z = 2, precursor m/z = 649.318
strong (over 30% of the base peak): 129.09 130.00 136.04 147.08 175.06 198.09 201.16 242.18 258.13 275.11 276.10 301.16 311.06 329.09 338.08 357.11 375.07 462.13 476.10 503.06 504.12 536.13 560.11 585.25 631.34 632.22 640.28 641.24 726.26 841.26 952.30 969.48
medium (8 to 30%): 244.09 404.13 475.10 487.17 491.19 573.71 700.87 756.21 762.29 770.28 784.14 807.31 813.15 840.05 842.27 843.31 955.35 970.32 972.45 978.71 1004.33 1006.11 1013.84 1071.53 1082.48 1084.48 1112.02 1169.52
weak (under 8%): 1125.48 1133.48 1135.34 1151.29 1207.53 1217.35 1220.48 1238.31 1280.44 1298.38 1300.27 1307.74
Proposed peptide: QSLQDTYSVEK
ID confidence: secure
Mods: none
Calculated monoisotopic mass: 1296.6198 Da
Bond coverage: 9 of 10
Protein match: ADP-ribose pyrophosphatase, mitochondrial (nudt9.L, Q0IHC0)
Residues: 119-129
Species: Xenopus laevis
Annotation: 147.08 -> y1 | 276.10 -> y2 | 375.07 -> y3 | 462.13 -> y4 | 726.26 -> y6 | 841.26 -> y7 | 969.48 -> y8 | 1082.48 -> y9 | 1169.52 -> y10 | 585.25 -> y10^2+ | 329.09 -> b3 | 1151.29 -> b10 | 129.09 -> y1-18 | 198.09 -> b2-18 | 311.06 -> b3-18 | 1004.33 -> b9-18 | 1133.48 -> b10-18 | 301.16 -> a3 | 640.28 -> p-18^2+ | 136.04 -> imm(Y) | 842.27 -> y7 iso1 | 970.32 -> y8 iso1

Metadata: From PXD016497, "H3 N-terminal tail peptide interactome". The sample analysed here came from Xenopus laevis. Streptavidin beads carrying biotinylated H3.3 tail peptides incubated with interphase or mitotic egg extracts, washed, on-bead trypsin/LysC digestion, C18 StageTip desalting; RSLCnano nanoLC coupled to an Orbitrap Fusion Tribrid; Sequest HF search (Proteome Discoverer). Sample details: material: egg extract; extract: biotinylated H3.3 N-terminal tail peptide pull-down, streptavidin beads. enzyme=trypsin. Ions fragmented via HCD. The fragment scans are low resolution (about ±0.5 m/z).